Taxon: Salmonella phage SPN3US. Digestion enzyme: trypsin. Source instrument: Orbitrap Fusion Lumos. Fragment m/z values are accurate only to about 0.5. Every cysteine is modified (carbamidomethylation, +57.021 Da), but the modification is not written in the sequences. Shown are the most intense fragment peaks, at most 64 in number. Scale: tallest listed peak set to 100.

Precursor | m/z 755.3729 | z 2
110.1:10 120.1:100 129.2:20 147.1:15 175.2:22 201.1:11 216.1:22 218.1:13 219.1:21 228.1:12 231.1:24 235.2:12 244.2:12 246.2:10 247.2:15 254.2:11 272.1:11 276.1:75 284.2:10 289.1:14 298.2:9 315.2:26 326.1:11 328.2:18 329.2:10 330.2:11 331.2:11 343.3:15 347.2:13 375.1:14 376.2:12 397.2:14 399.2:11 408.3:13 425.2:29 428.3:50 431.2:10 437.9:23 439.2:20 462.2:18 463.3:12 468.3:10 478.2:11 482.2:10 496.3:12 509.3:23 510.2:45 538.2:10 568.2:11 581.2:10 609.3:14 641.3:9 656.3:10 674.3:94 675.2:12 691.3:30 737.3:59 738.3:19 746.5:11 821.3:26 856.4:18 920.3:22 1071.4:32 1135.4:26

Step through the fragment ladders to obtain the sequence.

Taking the precursor at m/z 755.3729 with its charge of 2+, we get a neutral mass of 1508.731 Da.

y ladder (C-terminus first), start = water + proton (19.018):
y1 147.1: +128.1 = K/Q
y2 218.1: +71.0 = A
y3 289.1: +71.0 = A
y4 376.2: +87.1 = S
y ion 674.3: +298.1 = a gap that this step does not resolve
y ion 821.3: +147.0 = a gap consistent with F, or M(+15.99)
y ion 920.3: +99.0 = V
y ion 1135.4: +215.1 = a gap, perhaps K/Q + S, or N + T
What is left from the last y ion to MH+: 374.3 = a gap that this step does not resolve

b ions in order from the N-terminus, measured from a proton (1.007):
b ion 276.1: +275.1 = a gap, perhaps C(+57.02) + D, or F + K/Q, or K/Q + M(+15.99)
b ion 375.1: +99.0 = V
b ion 462.2: +87.1 = S

Joining the ladders at b 462.2 and y 920.3: 128.2 = K/Q

Putting the steps together: [275.1]VS(K/Q)V[147.0][298.1]SAA(K/Q). This is not a full sequence.

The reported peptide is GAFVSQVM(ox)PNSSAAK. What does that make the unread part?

Gap 275.1 -> GAF (275.127)
Gap 147.0 -> M(ox) (147.035)
Gap 298.1 -> PNS (298.128)
Its calculated mass is 1508.729 Da, and the precursor gives 1508.731.

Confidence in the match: almost certain, 99%
Matched peaks: 120.1 = immonium F, 147.1 = y1, 201.1 = y2-NH3, 218.1 = y2, 272.1 = y3-NH3, 276.1 = b3, 289.1 = y3, 347.2 = a4, 375.1 = b4, 376.2 = y4, 462.2 = b5, 568.2 = y11++, 674.3 = y7, 675.2 = y7 13C, 691.3 = y13++, 746.5 = precursor-H2O++, 821.3 = y8, 920.3 = y9, 1135.4 = y11